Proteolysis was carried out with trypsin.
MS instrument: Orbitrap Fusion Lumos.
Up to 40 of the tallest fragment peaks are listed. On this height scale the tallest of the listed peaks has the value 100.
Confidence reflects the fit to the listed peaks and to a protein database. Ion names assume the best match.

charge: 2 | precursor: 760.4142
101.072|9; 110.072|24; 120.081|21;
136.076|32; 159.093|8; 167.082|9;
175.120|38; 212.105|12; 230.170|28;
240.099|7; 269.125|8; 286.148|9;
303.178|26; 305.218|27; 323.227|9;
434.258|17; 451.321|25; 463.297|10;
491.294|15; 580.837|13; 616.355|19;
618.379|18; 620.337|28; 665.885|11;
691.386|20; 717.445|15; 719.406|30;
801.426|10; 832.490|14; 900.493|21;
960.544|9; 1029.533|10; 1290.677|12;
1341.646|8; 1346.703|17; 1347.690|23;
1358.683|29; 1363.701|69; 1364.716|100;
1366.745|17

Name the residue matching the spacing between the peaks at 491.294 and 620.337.
gap=129.043; residue=glutamate (E); residue mass=129.043

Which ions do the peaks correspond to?
101.072 (immonium Q) | 159.093 (immonium W) | 175.120 (y1) | 286.148 (y2-17) | 303.178 (y2) | 463.297 (a1) | 491.294 (b1) | 620.337 (b2) | 719.406 (b3) | 801.426 (y6) | 832.490 (b4) | 900.493 (y7) | 960.544 (b5) | 1029.533 (y8)

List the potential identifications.
1. [+304.2071]-WEVLQQEQR (prob. 99%)

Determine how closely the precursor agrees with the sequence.
That is an error of +1.5 ppm, since the calculated m/z is 760.4130.